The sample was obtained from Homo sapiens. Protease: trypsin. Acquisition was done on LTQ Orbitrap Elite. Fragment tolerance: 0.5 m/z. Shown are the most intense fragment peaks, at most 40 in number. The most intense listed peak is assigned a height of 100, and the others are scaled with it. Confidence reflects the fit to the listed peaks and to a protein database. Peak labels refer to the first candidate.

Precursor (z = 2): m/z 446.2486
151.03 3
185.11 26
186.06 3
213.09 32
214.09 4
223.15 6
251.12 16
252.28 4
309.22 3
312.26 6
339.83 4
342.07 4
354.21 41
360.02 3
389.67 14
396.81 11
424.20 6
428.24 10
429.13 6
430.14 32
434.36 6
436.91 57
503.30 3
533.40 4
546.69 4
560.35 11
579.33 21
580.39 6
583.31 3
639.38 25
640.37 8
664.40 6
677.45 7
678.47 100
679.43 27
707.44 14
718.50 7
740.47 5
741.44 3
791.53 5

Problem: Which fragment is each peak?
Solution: 309.22 y(2) +QR[Label:13C(6)], 503.30 y(4) +GH, 560.35 y(5) +G, 707.44 y(6) +F, 354.21 y(6)(2+), 389.67 y(7)(2+) +A, 185.11 b(2) +IA, 583.31 b(6), 428.24 b(5)-H2O or y(3)-H2O, 436.91 parent-H2O(2+)

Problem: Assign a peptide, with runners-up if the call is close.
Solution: IAFGGHQR[Label:13C(6)] - 95%

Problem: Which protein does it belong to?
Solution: Structural maintenance of chromosomes protein 1A (SMC1A, Q14683), residues 628 to 635.

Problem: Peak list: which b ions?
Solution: b2 and b6.